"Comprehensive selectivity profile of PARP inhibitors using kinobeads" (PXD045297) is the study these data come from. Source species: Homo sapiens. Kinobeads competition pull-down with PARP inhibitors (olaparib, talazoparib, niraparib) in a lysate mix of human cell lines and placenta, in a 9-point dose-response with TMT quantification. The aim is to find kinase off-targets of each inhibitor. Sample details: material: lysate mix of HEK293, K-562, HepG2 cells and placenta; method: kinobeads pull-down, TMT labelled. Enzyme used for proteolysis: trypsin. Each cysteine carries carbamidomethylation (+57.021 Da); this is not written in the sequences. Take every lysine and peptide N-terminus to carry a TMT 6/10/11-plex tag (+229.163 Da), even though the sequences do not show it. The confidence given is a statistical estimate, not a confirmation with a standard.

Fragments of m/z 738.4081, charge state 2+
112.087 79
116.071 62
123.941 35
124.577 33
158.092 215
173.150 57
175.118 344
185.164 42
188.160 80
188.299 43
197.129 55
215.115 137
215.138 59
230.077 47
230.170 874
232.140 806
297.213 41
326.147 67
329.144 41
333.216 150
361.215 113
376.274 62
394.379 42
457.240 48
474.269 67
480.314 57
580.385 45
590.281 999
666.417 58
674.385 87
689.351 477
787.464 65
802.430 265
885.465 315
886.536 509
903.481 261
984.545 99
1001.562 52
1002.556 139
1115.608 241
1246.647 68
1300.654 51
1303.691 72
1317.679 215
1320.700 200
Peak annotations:
175.118: y1
232.140: y2
474.269: y4
674.385: y6
787.464: y7
886.536: y8
1001.562: y9
1115.608: y10
361.215: b1
590.281: b3
689.351: b4
802.430: b5
903.481: b6
1002.556: b7
158.092: y1-NH3
215.115: y2-NH3
457.240: b2-H2O
885.465: b6-H2O
984.545: b7-H2O
333.216: a1
197.129: IT-H2O internal
215.138: IT internal
230.077: ND internal
329.144: NDV internal
112.087: R-NH3 immonium
230.170: tag ion
Suggested sequence: MNDVITVIEGR
Assignment confidence: 0.99
PTMs: only the fixed ones
Molecular formula: C60[13C]4H111N16[15N]O20S
Precursor mass error: -0.0 ppm
Bond coverage: 9 of 10
Protein: Activated CDC42 kinase 1 (TNK2, Q07912)